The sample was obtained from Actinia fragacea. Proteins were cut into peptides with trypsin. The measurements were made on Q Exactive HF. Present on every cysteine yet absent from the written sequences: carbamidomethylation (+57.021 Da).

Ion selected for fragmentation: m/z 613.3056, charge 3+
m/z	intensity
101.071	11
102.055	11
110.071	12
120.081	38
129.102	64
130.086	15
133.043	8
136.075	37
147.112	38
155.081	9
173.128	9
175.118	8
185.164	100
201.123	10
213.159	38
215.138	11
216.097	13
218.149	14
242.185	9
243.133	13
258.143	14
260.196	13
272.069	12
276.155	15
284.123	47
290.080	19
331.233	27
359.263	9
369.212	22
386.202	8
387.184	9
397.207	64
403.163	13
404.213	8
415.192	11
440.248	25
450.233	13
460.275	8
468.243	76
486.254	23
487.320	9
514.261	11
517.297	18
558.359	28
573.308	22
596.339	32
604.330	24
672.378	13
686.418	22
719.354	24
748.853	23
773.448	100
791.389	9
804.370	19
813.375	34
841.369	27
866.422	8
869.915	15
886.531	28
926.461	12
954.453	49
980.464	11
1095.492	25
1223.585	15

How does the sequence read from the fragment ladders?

The uncharged mass of the precursor at m/z 613.3056 (3+) is 1836.895 Da.

Beginning at water plus a proton (19.018), read the y ions from the C-terminus:
y1 147.112: +128.094 = K
y2 276.155: +129.043 = E
y3 404.213: +128.058 = Q
y4 517.297: +113.084 = L/I
y5 604.330: +87.033 = S
y6 719.354: +115.024 = D
y7 866.422: +147.068 = F
y8 980.464: +114.042 = N
y9 1095.492: +115.028 = D
y10 1223.585: +128.093 = K
From: last y ion; to: whole peptide (MH+); difference: 614.32 = unidentified residues

The steps fix (614.32 Da)KDNFDSLQEK, where a mass stands for residues that they leave open. L is written for L/I.

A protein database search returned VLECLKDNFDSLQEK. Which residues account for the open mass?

614.32 Da is VLEC[Carbamidomethyl]L, whose residues add up to 614.310.
Whole peptide: calculated 1836.893 Da, measured 1836.895.

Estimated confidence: 99%
Annotated peaks: 185.16 is a2 | 129.10 is y1-H2O | 213.16 is b2 | 120.08 is immonium F | 147.11 is y1 | 813.38 is y13 2+ | 1095.49 is y9 | 719.35 is y6 | 604.33 is y5 | 748.85 is y12 2+ | 804.37 is y13-H2O 2+ | 517.30 is y4 | 130.09 is y1-NH3 | 1223.59 is y10 | 276.16 is y2 | 869.92 is y14 2+ | 258.14 is y2-H2O | 403.16 is internal LEC | 101.07 is immonium Q | 980.46 is y8 | 102.06 is immonium E | 387.18 is y3-NH3 | 386.20 is y3-H2O | 866.42 is y7 | 404.21 is y3 | 133.04 is immonium C(cam)